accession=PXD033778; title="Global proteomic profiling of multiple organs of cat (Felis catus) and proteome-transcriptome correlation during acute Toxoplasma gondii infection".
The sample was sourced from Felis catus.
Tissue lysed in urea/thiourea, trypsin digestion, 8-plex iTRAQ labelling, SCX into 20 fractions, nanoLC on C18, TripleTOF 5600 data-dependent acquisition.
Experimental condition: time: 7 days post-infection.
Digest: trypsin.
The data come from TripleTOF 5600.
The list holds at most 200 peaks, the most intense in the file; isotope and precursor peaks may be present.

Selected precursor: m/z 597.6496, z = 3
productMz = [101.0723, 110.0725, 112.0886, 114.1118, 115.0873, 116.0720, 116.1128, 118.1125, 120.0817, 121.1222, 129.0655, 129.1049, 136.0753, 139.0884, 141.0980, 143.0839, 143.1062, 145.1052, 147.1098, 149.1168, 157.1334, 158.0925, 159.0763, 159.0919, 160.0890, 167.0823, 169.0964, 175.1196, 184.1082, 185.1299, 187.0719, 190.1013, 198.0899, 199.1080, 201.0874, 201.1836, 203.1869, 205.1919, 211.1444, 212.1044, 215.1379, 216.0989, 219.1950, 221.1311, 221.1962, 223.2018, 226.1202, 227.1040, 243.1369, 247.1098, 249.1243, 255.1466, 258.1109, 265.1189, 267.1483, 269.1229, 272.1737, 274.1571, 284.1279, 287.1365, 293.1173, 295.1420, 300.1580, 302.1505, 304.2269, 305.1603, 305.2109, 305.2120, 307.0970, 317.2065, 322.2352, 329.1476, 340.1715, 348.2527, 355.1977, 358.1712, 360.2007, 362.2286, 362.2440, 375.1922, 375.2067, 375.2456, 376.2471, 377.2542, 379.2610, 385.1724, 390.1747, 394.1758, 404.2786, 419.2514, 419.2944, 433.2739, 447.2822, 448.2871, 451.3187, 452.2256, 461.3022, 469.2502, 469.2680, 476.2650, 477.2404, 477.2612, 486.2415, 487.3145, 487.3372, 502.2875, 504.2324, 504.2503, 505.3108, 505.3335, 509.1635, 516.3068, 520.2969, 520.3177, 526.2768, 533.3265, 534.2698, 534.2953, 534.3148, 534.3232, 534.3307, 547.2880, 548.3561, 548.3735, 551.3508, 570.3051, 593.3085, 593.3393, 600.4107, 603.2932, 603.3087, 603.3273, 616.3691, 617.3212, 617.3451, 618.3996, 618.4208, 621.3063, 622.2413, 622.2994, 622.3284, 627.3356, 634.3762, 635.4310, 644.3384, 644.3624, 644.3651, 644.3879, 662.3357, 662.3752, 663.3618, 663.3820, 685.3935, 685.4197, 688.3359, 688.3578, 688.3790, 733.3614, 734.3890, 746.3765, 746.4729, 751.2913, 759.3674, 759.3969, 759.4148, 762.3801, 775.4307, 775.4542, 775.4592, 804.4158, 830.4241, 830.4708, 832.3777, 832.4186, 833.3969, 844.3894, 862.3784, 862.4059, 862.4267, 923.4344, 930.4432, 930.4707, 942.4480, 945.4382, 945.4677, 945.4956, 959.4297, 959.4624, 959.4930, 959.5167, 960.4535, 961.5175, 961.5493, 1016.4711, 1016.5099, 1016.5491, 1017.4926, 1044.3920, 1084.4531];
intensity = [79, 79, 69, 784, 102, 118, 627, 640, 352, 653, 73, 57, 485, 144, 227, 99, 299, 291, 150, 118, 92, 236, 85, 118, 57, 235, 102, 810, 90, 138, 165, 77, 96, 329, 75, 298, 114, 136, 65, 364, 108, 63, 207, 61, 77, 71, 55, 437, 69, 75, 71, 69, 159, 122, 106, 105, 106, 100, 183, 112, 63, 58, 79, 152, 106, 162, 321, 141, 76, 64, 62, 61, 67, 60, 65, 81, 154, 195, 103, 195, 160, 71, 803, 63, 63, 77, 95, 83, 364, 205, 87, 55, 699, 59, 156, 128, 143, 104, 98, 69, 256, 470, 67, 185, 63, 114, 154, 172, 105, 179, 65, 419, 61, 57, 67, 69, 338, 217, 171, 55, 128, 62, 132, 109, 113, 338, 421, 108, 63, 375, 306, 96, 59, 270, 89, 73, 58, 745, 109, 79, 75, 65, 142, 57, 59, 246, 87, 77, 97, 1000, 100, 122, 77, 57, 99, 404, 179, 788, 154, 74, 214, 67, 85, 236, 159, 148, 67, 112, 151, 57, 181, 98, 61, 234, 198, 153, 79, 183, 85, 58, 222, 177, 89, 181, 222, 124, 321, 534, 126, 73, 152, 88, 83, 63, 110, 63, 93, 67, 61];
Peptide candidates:
- (itraq8)-AASQLADAAALEAER [0.99]
Share of listed intensity explained: 30%
Protein: Methylthioribose-1-phosphate isomerase (MRI1, A0ABI8AST3)
Protein positions: 98-112
Species: Felis catus
Stretches of unproven order: A13-E14
Peak assignments:
  175.1196 y1
  375.1922 y3
  504.2324 y4
  617.3212 y5
  688.3578 y6
  759.3969 y7
  830.4241 y8
  945.4677 y9
  1016.5099 y10
  376.2471 b1
  447.2822 b2
  534.3148 b3
  662.3752 b4
  775.4592 b5
  961.5175 b7
  158.0925 y1-17
  287.1365 y2-17
  358.1712 y3-17
  300.1580 y5-18^2+
  516.3068 b3-18
  644.3624 b4-18
  348.2527 a1
  419.2944 a2
  634.3762 a4
  305.2109 tag ion
  114.1118 reporter
  116.1128 reporter
  118.1125 reporter
  121.1222 reporter
  377.2542 b1 isotope
  448.2871 b2 isotope
  663.3820 b4 isotope